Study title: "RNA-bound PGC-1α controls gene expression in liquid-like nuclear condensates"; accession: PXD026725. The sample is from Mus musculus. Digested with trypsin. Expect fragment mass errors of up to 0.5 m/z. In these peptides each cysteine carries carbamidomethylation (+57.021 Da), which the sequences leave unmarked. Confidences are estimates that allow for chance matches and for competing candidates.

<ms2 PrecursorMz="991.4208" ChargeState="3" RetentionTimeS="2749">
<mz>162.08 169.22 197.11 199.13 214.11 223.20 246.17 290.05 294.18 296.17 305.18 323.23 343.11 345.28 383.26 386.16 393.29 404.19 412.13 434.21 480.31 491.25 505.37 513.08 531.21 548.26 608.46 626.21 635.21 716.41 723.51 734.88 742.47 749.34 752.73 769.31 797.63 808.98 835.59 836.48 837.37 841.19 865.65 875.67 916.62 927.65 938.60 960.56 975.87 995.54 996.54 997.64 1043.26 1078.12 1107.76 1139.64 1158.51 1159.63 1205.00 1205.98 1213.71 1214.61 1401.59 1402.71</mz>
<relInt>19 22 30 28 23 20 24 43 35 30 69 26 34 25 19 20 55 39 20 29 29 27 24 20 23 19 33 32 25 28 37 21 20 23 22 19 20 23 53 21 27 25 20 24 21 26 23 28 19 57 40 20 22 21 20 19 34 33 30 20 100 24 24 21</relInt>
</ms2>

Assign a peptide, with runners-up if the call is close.
SGCENPPVVSKDWDNEYCSNECVVK
Est. probability: 99%
Other contenders: none found

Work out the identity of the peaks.
246.17: y2
345.28: y3
505.37: y4
835.59: y7
995.54: y8
1158.51: y9
1401.59: y11
305.18: b3
434.21: b4
548.26: b5
323.23: b6^2
742.47: b7
531.21: b5-NH3
836.48: y7 M+1
996.54: y8 M+1
1402.71: y11 M+1

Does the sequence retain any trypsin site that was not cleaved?
Missed cleavages: 1; C-terminal to K11.

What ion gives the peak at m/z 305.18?
The annotation at m/z 305.18 is b3, which stands for the first 3 residues (SGC), charge 1+.

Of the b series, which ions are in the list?
b3, b4, b5, b6 and b7.

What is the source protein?
TOX high mobility group box family member 4 (Tox4, Q8BU11), residues 573 to 597.